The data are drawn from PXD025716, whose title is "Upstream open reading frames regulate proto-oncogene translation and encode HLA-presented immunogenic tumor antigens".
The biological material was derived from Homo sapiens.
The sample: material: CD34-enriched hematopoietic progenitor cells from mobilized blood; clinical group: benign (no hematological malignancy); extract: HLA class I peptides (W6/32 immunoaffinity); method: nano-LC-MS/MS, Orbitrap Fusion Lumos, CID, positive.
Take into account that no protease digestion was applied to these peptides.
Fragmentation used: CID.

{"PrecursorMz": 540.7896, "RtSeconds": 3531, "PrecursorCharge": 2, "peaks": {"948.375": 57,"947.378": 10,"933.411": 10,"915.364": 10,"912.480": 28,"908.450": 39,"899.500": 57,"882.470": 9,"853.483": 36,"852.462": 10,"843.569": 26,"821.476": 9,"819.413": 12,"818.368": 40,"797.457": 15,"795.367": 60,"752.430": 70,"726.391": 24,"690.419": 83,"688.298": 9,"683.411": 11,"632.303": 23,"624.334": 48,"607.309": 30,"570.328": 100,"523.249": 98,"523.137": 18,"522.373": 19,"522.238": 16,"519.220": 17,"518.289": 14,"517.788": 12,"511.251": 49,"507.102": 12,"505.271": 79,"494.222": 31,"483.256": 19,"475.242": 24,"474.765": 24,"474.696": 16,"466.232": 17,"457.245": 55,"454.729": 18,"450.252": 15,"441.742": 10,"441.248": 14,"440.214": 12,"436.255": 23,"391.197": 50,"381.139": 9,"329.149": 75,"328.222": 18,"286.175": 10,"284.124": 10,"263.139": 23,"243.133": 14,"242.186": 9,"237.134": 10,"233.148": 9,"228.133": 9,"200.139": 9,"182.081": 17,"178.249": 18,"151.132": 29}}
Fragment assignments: y1 at 182.081, NI-CO internal at 200.139, NI internal at 228.133, IK internal at 242.186, b3 at 284.124, y2 at 329.149, b4-NH3 at 381.139, y3-NH3 at 440.214, b8-H2O^2+ at 441.248, b8-NH3^2+ at 441.742, b8^2+ at 450.252, y3 at 457.245, a5 at 483.256, b5-NH3 at 494.222, y8^2+ at 505.271, b5 at 511.251, y4 at 570.328, b6-NH3 at 607.309, b6 at 624.334, y5 at 683.411, b7 at 752.430, y6 at 797.457, b8-NH3 at 882.470, b8 at 899.500, y7 at 912.480
Top hit: APDNIIKFY (prob. 0.99)
Mods: none; Elemental formula: C52H77N11O14; Theoretical neutral mass: 1079.5651 Da; Precursor error: -0.5 ppm; Share of listed intensity explained: 45%; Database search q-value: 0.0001; Order taken from the database: none